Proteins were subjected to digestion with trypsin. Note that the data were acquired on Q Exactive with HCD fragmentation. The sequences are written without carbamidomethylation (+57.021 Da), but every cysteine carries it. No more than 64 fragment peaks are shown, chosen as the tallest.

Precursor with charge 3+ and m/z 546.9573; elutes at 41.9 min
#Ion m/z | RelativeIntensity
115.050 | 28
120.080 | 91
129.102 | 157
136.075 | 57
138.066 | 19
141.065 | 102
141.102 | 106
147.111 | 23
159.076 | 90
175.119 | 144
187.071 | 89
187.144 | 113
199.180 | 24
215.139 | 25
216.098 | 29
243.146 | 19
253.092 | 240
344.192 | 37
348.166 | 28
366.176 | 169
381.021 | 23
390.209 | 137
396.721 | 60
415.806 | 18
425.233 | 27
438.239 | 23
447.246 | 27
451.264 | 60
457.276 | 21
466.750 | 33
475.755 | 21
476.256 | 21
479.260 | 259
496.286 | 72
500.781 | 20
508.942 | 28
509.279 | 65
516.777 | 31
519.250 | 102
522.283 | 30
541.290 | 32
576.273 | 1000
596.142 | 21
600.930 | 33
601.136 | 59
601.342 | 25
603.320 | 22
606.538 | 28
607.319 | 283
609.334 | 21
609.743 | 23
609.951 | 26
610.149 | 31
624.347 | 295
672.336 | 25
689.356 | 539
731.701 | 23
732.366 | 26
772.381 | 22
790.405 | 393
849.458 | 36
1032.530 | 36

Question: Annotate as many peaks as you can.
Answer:
y1	175.119
y3	390.209
y4	519.250
y5	576.273
y6	689.356
y7	790.405
y8++	516.777
b2	253.092
b3	366.176
b4	479.260
b5	607.319
b6	849.458
b6++	425.233
b7++	475.755
y6-NH3	672.336
b3-H2O	348.166
b7-H2O++	466.750
a4	451.264
internal GE-CO	159.076
internal GE	187.071
internal TL-CO	187.144
internal TL	215.139
internal SQ	216.098
internal K(gg)T	344.192
internal K(gg)TL	457.276
b7++ M+1	476.256

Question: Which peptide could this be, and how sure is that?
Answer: HDLLQK(gg)TLGESQR, 0.99

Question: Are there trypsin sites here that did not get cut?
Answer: No missed sites.

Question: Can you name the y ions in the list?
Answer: y1, y3, y4, y5, y6, y7 and y8.